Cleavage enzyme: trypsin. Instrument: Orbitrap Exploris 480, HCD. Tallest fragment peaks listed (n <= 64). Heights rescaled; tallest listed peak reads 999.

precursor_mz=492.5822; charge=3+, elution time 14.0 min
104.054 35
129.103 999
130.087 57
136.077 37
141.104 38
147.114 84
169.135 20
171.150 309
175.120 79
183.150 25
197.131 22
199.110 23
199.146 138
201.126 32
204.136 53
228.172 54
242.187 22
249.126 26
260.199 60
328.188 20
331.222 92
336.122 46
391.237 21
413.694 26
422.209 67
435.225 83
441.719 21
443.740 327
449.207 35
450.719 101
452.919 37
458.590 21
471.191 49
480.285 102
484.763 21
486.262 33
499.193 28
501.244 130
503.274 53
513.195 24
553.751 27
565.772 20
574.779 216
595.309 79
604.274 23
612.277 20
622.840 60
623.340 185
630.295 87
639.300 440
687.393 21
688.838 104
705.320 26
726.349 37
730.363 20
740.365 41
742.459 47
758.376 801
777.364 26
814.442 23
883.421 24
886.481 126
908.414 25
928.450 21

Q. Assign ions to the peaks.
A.
* 639.300 = y12^2
* 171.150 = a2
* 574.779 = y11^2
* 199.146 = b2
* 501.244 = y10^2
* 688.838 = y13^2
* 450.719 = y9^2
* 331.222 = y2
* 630.295 = y12-H2O^2
* 175.120 = y1
* 422.209 = y8^2
* 503.274 = y4
* 413.694 = y8-NH3^2
* 513.195 = int. PGADGD
* 441.719 = y9-H2O^2
* 565.772 = y11-H2O^2
* 328.188 = b3

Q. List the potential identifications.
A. VVEFTGPGADGDRR
P(correct): 0.99

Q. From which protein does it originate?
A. Translation initiation factor IF-2 (infB, A0A4P6HNW6, Solidesulfovibrio carbinolicus), residues 323 to 336.

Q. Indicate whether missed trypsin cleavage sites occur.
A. After R13; 1 in total.

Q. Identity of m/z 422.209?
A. The peak at m/z 422.209 belongs to y8^2, i.e. the last 8 residues (PGADGDRR), charge 2+.